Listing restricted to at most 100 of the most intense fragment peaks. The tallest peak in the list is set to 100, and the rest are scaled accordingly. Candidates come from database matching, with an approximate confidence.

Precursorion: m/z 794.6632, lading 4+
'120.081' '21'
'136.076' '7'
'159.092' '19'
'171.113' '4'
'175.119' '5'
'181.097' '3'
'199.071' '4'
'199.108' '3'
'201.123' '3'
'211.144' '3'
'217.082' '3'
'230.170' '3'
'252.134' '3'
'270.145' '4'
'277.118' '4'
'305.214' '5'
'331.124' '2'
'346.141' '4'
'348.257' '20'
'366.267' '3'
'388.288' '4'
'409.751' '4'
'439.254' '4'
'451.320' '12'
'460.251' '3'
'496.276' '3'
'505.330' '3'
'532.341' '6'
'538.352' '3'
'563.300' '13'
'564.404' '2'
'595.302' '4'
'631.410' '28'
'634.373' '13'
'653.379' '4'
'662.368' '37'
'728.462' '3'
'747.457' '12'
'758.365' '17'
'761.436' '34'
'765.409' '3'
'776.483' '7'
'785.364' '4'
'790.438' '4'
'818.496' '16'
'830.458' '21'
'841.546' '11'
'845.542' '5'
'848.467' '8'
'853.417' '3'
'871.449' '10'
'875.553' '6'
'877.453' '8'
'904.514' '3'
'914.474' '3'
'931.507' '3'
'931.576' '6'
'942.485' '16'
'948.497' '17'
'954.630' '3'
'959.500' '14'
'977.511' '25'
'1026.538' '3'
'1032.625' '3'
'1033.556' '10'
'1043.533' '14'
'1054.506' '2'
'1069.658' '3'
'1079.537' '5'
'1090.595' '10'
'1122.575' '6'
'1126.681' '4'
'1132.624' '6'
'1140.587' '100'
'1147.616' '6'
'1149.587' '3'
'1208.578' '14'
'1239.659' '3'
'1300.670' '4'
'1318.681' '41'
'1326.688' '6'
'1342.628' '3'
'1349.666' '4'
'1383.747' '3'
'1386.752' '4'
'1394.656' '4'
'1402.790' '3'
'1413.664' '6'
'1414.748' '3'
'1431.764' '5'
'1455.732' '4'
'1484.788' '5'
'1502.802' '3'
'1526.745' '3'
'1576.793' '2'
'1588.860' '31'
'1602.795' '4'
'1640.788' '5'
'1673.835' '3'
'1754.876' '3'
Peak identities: [(175.12, "y1 +R"), (595.30, "y4 +C(cam)FL"), (758.37, "y5 +Y"), (871.45, "y6 +I"), (942.49, "y7 +A"), (1043.53, "y8 +T"), (1140.59, "y9 +P"), (1239.66, "y10 +V"), (1326.69, "y11 +S"), (1455.73, "y12 +E"), (1602.80, "y13 +F"), (1673.84, "y14 +A"), (563.30, "b2 +(tmtpro)-EE"), (662.37, "b3 +V"), (761.44, "b4 +V"), (848.47, "b5 +S"), (977.51, "b6 +E"), (1090.60, "b7 +L"), (1147.62, "b8 +G"), (1318.68, "b10 +NG"), (1431.76, "b11 +I"), (1502.80, "b12 +A"), (1122.58, "y9-H2O"), (830.46, "b5-H2O"), (959.50, "b6-H2O"), (1300.67, "b10-H2O"), (1414.75, "b11-NH3"), (1484.79, "b12-H2O"), (634.37, "a3"), (171.11, "internal LG"), (181.10, "internal PT-H2O"), (199.07, "internal SE-H2O"), (199.11, "internal PT"), (217.08, "internal SE"), (252.13, "internal PTA-H2O"), (270.15, "internal PTA"), (277.12, "internal FE"), (120.08, "imm(F)"), (136.08, "imm(Y)"), (305.21, "tag ion")]
Assignment: (tmtpro)-EEVVSELGNGIAAFESVPTAIYC(cam)FLR [99%]
Chemical formula: C137[13C]7H224N32[15N]2O44S
Precursor error: +0.2 ppm
Intensity explained: 57%
Bonds covered: 21 of 25
Taxon: Rattus norvegicus
Observed mass: 3174.624 Da
Order not fixed by the main ion series: E1-E2, N9-G10, C23-L25

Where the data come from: Origin (species): Rattus norvegicus. The sample: material: hippocampus; time: aged (70 weeks old at start); tmt mix: ethanol gavage and water gavage rats; fraction: 8. Digestion was done with trypsin. Acquired on Q Exactive HF.